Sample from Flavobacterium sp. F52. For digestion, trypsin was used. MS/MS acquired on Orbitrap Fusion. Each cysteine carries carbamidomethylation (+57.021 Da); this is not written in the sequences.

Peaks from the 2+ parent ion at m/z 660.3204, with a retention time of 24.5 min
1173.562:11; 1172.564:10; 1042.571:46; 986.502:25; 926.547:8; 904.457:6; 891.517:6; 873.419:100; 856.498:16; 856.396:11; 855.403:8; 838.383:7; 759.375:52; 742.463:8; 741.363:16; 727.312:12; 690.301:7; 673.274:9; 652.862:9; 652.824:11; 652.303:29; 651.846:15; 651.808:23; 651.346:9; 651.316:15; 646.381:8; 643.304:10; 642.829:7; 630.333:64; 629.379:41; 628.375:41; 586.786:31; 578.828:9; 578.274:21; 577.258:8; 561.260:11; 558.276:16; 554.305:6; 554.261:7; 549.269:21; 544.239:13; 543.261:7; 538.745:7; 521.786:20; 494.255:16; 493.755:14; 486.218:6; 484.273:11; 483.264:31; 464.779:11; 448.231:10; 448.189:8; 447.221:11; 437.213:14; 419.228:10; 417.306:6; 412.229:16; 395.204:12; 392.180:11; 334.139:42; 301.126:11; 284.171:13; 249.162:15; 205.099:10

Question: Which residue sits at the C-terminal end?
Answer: Lysine, K.

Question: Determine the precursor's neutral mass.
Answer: Subtract 1.00728 from the m/z and multiply the result by 2: 1318.626 Da.

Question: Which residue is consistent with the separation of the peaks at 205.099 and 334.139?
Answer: A residue mass of 129.043, that of glutamate (E), matches the observed gap of 129.040.

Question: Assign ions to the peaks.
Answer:
y2	284.171
y3	412.229
y4	483.264
y5	630.333
y6	759.375
y7	873.419
y7++	437.213
y8	986.502
y8++	493.755
y9++	558.276
y10	1172.564
y10++	586.786
b2	205.099
b3	334.139
b4	447.221
b5	561.260
b6	690.301
y3-NH3	395.204
y6-H2O	741.363
y7-H2O	855.403
y7-NH3	856.396
y9-H2O++	549.269
b5-NH3	544.239
b6-NH3	673.274
a4	419.228
prec-H2O++	651.316
prec-NH3++	651.808
int. ELNE	486.218
y8++ isotope	494.255
prec-NH3++ isotope	652.303
y10 isotope	1173.562

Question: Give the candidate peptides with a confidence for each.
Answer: FGELNEFAQHK, 99%

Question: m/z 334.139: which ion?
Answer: Peak m/z 334.139 -> b3: the first 3 residues (FGE), charge 1+.

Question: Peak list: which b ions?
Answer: b2, b3, b4, b5 and b6.

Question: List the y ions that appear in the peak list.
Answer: y2, y3, y4, y5, y6, y7, y8, y9 and y10.

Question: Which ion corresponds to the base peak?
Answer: For m/z 873.419, the assignment is y7: the last 7 residues (NEFAQHK), charge 1+.